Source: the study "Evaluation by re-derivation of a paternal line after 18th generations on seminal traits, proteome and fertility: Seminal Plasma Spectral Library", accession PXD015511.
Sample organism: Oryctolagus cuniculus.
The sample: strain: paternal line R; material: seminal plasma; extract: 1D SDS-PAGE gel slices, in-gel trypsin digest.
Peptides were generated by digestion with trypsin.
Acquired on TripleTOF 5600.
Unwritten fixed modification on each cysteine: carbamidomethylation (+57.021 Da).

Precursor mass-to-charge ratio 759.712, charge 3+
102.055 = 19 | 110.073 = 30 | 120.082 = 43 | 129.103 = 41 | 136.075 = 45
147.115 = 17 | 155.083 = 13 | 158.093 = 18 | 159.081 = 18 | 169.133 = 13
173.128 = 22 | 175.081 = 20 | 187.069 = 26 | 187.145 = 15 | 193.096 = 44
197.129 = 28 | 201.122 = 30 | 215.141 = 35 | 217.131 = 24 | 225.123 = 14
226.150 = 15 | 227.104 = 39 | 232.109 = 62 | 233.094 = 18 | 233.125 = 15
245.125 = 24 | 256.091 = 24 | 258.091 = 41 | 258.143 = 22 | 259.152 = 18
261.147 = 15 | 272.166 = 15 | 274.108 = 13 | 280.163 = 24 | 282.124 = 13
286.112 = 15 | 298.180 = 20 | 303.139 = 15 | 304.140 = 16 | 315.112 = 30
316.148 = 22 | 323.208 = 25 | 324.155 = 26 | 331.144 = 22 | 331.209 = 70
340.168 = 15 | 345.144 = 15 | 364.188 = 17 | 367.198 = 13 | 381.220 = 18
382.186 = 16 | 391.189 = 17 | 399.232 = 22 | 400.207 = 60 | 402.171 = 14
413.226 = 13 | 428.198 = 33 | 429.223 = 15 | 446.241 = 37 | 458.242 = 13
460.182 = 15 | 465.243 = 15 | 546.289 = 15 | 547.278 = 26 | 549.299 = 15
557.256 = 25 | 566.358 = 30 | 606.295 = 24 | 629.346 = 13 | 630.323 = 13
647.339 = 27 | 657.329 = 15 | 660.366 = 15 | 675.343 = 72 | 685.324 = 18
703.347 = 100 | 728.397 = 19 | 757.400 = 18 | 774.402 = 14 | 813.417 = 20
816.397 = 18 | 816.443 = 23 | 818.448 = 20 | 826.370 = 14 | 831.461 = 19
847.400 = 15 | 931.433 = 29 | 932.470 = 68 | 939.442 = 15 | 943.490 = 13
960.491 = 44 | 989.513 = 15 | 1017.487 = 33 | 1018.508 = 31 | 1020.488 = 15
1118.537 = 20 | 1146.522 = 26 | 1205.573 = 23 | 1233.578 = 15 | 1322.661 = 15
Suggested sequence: ELRFEVGEGESLDLPCGLEK
Probability correct: 0.90
Chemical formula: C98H157N25O35S
Matched intensity: 35%
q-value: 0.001
From protein: Peptidyl-prolyl cis-trans isomerase FKBP4 (FKBP4, P27124)
Observed mass: 2276.114 Da
Order not shown by the fragments: E1-R3, F4-E5, G7-E8, L12-D13, C16-E19
Ion assignments: 703.347 = y6 | 675.343 = b5 | 400.207 = y7-NH3^2+ | 960.491 = b8 | 120.082 = imm F | 129.103 = y1-H2O | 215.141 = a2 | 428.198 = int(LPCG) | 1017.487 = b9 | 315.112 = int(PCG) | 931.433 = y17-NH3^2+ | 1146.522 = b10 | 606.295 = y5 | 816.443 = y7 | 331.144 = int(CGL) | 258.143 = y2-H2O | 399.232 = b3 | 813.417 = b7-H2O | 102.055 = a1 | 685.324 = y6-H2O | 381.220 = b3-H2O | 757.400 = b6-NH3 | 147.115 = y1 | 657.329 = b5-H2O | 989.513 = a9 | 1233.578 = b11 | 774.402 = b6 | 225.123 = b2-H2O